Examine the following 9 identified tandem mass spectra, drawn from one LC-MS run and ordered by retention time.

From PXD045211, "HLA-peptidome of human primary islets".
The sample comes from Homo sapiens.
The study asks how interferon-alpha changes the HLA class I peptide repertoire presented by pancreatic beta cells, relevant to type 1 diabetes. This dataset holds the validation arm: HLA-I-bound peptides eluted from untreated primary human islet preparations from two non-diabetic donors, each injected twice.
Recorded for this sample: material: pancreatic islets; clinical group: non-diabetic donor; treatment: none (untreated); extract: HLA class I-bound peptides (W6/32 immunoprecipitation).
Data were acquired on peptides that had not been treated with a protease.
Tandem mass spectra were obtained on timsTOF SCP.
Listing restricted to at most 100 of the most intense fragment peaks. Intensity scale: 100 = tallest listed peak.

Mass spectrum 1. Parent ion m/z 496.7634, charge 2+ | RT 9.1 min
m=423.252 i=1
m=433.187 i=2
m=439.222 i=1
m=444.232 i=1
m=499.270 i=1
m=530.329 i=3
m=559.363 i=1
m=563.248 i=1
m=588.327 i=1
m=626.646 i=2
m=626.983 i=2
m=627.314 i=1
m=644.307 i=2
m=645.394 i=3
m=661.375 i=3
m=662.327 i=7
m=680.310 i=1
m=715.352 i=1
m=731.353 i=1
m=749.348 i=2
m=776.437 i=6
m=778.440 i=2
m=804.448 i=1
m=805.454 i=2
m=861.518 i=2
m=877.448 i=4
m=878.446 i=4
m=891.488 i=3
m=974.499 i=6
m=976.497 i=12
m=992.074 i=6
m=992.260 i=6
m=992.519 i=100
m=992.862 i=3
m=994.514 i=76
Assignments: precursor (992.519), b6 (662.327), y7 (776.437), b8 13C (878.446), b8 (877.448), y6 (645.394), b7 (749.348), b6-H2O (644.307), b8^2+ (439.222), b5 (563.248), b7-H2O (731.353), y8-H2O^2+ (444.232)
Candidate: SEMSKVSKP
Est. probability: 0.90

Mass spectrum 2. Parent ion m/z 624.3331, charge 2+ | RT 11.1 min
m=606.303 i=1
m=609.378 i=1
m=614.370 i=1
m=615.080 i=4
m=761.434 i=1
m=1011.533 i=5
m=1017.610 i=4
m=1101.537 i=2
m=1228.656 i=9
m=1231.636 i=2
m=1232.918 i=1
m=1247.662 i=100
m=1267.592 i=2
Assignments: precursor (1247.662), y8 (1011.533), b9 (1101.537), y5 (614.370), y6 (761.434)
Candidate: HVYSFPNKQK
Est. probability: 0.90

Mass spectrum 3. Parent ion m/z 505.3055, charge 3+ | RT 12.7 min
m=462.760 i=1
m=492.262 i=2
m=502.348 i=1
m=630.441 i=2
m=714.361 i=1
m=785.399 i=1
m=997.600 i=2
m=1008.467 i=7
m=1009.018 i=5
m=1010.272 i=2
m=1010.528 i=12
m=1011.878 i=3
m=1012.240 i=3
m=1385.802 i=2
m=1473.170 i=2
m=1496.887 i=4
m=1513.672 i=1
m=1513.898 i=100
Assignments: precursor (1513.898), y5 (630.441), y4 (502.348), b6 (785.399), b5 (714.361)
Candidate: RLWEEAVKARKK
Est. probability: 0.90

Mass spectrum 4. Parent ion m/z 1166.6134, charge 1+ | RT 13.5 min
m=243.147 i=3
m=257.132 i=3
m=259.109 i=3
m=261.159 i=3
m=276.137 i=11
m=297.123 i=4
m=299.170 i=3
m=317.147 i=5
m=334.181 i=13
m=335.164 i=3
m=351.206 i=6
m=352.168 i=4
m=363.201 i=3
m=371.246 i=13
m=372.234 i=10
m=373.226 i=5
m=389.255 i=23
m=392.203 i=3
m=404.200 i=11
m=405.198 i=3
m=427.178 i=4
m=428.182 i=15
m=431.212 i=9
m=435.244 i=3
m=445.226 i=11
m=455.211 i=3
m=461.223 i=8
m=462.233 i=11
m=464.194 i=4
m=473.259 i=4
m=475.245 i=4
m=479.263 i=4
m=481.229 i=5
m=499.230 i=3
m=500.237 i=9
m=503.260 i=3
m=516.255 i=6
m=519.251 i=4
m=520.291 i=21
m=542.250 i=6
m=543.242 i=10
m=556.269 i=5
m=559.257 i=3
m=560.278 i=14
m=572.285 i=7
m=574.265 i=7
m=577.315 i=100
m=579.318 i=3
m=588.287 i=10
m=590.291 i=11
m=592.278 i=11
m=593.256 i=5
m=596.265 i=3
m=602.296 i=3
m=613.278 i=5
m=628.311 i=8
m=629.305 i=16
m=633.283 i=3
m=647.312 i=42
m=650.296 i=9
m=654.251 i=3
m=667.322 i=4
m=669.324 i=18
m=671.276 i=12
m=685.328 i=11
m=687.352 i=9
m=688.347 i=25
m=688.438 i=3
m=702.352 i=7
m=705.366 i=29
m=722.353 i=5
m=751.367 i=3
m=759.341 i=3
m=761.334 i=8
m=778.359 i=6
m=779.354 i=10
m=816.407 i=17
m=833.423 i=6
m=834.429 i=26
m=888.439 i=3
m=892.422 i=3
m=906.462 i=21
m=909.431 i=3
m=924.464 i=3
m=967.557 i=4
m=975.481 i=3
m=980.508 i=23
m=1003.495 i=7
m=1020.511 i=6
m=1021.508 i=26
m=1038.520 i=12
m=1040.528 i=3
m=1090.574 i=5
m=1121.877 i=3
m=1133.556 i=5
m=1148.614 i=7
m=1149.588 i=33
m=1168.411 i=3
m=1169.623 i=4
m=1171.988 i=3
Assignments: y5 (577.315), b6 (647.312), precursor-NH3 (1149.588), y6 (705.366), y6-NH3 (688.347), y3 (389.255), y8 (980.508), y4 (520.291), b8 (906.462), y7-NH3 (816.407), b6-H2O (629.305), y5-NH3 (560.278), y3-H2O (371.246), b3 (334.181), b4 (462.233), b5 (590.291), internal FQQ (404.200), internal FQ (276.137), internal QGMK (445.226), internal GMKN (431.212), b7-NH3 (761.334), internal FQQG (461.223), b9-NH3 (1003.495), b5-H2O (572.285), precursor-H2O (1148.614), b7 (778.359), b9 (1020.511), y7 (833.423), y2 (261.159), b8-H2O (888.439), internal VFQQ (503.260), internal FQQ 13C (405.198), y2-H2O (243.147)
Candidate: SVFQQGMKNK
Est. probability: 0.99

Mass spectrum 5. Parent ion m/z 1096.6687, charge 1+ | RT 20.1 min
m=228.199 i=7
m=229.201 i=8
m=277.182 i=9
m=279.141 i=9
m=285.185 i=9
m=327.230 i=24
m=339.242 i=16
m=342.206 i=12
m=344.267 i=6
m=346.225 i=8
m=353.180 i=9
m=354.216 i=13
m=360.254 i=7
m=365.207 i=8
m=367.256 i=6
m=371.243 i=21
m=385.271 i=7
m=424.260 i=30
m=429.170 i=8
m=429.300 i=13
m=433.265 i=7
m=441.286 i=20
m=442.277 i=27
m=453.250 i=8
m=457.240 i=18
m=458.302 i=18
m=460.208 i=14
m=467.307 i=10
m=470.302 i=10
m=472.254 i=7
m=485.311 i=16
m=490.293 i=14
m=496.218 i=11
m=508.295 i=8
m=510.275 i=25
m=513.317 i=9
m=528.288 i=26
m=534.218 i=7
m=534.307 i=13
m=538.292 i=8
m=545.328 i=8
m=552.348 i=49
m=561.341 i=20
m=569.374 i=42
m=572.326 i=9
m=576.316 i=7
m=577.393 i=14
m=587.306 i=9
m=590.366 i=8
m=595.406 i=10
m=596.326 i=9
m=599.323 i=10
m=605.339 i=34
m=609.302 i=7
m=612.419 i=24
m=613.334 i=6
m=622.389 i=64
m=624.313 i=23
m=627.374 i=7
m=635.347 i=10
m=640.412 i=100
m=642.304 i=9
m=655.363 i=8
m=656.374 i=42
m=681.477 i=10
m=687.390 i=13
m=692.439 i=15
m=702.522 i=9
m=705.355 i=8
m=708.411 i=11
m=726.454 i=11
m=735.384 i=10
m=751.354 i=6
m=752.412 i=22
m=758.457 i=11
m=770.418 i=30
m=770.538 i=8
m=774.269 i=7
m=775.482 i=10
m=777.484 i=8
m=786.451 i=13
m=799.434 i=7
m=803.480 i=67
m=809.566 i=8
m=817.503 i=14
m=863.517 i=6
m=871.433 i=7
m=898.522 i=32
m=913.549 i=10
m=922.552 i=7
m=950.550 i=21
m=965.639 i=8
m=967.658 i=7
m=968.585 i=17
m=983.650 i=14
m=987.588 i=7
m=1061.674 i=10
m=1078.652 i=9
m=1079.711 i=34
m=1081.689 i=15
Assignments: b6 (640.412), b7 (803.480), b6-H2O (622.389), b5-NH3 (552.348), b5 (569.374), y5 (656.374), y7 (898.522), y6 (770.418), b4-NH3 (424.260), internal KNKA (442.277), y4 (528.288), y4-H2O (510.275), a6 (612.419), b3 (327.230), internal KNK (371.243), b8 (950.550), b4 (441.286), y3 (457.240), b7-NH3 (786.451), internal VKNK (470.302), a7 (775.482), precursor-H2O (1078.652), a8 (922.552)
Candidate: VVKNKAYFK
Est. probability: 0.99

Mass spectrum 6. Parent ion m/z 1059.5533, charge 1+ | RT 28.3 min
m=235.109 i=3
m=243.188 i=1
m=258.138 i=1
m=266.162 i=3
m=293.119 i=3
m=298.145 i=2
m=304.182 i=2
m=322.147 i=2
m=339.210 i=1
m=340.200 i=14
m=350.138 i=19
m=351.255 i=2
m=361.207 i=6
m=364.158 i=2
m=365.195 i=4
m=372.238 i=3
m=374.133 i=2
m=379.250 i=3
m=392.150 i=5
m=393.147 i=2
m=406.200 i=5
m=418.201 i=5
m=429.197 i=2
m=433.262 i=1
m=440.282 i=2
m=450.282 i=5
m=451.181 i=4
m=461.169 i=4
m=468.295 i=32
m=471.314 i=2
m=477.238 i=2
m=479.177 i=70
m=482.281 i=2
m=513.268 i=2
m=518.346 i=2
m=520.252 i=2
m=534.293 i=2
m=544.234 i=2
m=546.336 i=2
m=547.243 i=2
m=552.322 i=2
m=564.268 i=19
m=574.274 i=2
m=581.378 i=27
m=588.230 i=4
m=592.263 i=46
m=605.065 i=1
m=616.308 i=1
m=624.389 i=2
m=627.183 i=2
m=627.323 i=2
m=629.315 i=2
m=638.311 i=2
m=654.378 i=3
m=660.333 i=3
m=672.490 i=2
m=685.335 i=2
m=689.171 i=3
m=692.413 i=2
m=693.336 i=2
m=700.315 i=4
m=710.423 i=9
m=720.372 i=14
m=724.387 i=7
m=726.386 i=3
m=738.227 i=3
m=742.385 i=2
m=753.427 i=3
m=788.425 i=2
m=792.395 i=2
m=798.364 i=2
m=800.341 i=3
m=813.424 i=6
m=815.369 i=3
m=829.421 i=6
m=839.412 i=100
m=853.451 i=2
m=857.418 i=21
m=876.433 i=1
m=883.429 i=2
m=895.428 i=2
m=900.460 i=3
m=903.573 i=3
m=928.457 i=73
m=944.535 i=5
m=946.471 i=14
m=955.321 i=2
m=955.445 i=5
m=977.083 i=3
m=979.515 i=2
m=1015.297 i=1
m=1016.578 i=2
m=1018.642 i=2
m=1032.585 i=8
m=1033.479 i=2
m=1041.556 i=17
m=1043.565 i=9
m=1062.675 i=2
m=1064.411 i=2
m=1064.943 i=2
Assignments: b7-H2O (839.412), b8 (928.457), b4 (479.177), b5 (592.263), y4 (468.295), y5 (581.378), b7 (857.418), b3 (350.138), a5 (564.268), y3 (340.200), y6 (710.423), a7 (829.421), y8 (944.535), internal YEL (406.200), y4-H2O (450.282), b4-H2O (461.169), a4 (451.181), a8 (900.460), internal LKH (379.250), internal YE (293.119), internal KH (266.162), internal AY (235.109), y6-H2O (692.413), internal AYEL (477.238), internal AYE (364.158), internal YELK (534.293)
Candidate: DAYELKHAL
Est. probability: 0.99

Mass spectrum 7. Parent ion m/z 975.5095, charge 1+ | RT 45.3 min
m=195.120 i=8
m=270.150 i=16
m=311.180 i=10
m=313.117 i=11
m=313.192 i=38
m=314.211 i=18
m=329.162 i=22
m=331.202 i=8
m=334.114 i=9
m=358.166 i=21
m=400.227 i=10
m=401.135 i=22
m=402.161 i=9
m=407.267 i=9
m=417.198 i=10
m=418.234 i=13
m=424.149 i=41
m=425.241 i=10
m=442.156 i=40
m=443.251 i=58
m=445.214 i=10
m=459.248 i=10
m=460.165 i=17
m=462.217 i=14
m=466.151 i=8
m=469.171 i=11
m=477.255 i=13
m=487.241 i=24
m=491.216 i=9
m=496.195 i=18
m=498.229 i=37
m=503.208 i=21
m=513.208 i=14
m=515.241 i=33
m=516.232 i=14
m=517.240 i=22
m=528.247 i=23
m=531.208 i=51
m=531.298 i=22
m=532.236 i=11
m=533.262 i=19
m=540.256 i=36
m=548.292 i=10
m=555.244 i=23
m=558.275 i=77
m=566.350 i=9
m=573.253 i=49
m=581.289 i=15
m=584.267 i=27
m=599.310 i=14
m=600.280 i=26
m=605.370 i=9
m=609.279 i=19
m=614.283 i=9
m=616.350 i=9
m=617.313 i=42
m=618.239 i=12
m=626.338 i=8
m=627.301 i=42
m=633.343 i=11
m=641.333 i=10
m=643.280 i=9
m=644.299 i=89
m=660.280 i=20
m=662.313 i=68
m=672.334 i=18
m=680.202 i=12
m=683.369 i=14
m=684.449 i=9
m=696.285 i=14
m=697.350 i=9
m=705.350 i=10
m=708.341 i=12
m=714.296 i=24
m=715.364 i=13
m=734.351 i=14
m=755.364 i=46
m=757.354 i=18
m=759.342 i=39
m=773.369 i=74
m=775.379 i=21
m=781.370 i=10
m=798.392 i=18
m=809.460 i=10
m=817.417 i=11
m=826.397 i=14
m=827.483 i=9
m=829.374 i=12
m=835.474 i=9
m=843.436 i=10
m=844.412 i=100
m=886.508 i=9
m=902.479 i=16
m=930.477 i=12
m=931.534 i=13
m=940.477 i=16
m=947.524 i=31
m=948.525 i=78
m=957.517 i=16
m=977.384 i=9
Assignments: b8 (844.412), y6-H2O (644.299), b5 (558.275), b7 (773.369), y6 (662.313), b4 (443.251), b7-H2O (755.364), b6-H2O (627.301), y3-H2O (313.192), b5-H2O (540.256), y5-H2O (515.241), y7 (775.379), internal IED (358.166), y5 (533.262), y7-H2O (757.354), b3 (314.211), internal EDSQ (460.165), precursor-H2O (957.517), y5-NH3 (516.232), b8-H2O (826.397), y4 (418.234), b4-H2O (425.241), y4-H2O (400.227), internal DSQA (402.161), y3 (331.202)
Candidate: SLIEDSQAL
Est. probability: 0.99

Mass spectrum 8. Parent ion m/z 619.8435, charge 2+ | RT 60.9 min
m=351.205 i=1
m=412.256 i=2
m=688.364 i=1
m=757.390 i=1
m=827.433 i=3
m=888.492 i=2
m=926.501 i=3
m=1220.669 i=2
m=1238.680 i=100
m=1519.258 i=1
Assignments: precursor (1238.680), y8 (926.501), y7 (827.433), b4 (412.256), b8 (888.492), y3 (351.205), b7-H2O (757.390), b6 (688.364)
Candidate: (+42.01)-AAKVFESIGKF
Est. probability: 0.90

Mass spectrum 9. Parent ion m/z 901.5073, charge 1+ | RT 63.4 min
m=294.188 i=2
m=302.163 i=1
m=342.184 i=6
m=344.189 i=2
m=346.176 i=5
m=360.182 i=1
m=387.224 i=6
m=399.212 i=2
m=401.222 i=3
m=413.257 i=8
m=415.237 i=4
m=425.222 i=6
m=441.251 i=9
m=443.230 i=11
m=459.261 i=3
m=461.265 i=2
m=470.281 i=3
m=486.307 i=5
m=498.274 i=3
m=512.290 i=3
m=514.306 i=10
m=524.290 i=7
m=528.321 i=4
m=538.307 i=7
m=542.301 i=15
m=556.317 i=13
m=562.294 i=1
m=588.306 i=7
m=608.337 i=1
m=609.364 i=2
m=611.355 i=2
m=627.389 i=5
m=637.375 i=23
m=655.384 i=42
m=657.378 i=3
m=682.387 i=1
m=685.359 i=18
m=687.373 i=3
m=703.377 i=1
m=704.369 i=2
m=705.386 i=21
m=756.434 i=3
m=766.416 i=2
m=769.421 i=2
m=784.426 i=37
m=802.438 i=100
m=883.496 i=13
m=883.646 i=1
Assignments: y7 (802.438), b6 (655.384), b7 (784.426), b6-H2O (637.375), y6 (705.386), internal PPFTIE (685.359), b5 (542.301), precursor-H2O (883.496), internal PPFTI (556.317), internal PPFT (443.230), a5 (514.306), b4 (441.251), a4 (413.257), internal PFTIE (588.306), b5-H2O (524.290), internal PPF (342.184), a6 (627.389), internal PFT (346.176), internal PFTI (459.261), y6-H2O (687.373), a7 (756.434), internal TIE (344.189), y4 (461.265), b7-H2O (766.416), b3 (294.188), y5 (608.337)
Candidate: VPPFTIEV
Est. probability: 0.99